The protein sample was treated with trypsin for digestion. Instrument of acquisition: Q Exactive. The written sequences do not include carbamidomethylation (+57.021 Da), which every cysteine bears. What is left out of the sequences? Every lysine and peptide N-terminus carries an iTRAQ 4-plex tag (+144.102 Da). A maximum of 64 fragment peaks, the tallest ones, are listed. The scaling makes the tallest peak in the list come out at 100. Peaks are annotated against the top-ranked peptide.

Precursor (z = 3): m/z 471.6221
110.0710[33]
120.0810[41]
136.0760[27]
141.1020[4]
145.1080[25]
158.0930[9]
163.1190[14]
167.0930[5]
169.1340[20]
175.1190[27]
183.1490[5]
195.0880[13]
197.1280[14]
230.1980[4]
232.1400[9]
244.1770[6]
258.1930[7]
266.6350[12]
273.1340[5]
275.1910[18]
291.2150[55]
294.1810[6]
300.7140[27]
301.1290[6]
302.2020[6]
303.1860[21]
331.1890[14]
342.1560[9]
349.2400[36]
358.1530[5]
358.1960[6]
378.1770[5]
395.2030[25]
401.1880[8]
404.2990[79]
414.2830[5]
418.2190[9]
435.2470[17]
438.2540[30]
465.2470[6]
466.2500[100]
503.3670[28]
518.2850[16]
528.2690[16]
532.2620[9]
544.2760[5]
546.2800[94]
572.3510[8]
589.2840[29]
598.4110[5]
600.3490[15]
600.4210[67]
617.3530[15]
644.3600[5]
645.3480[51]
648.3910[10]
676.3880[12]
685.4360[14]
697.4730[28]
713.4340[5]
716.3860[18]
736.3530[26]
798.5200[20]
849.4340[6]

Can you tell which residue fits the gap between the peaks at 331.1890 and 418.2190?
Here the gap is 87.0300, a match for serine (S) with its residue mass of 87.0320.

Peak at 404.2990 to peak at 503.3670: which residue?
The observed gap, 99.0680, agrees with the residue mass of valine (V), 99.0684.

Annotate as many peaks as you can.
145.1080: intact tag | 169.1340: internal PV-CO | 197.1280: internal PV | 291.2150: y1 | 294.1810: internal PPV | 300.7140: y4++ | 331.1890: b1 | 349.2400: y5++ | 404.2990: y2 | 418.2190: b2 | 503.3670: y3 | 518.2850: a3 | 528.2690: b3-H2O | 546.2800: b3 | 600.4210: y4 | 617.3530: a4 | 645.3480: b4 | 697.4730: y5 | 716.3860: b5

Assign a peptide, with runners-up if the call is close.
WSQVAPPVLK
Certainty: very strong, 99%

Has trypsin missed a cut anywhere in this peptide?
No.

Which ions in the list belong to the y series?
y1, y2, y3, y4 and y5.

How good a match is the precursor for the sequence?
Calculated m/z 471.6216 implies an error of +1.0 ppm.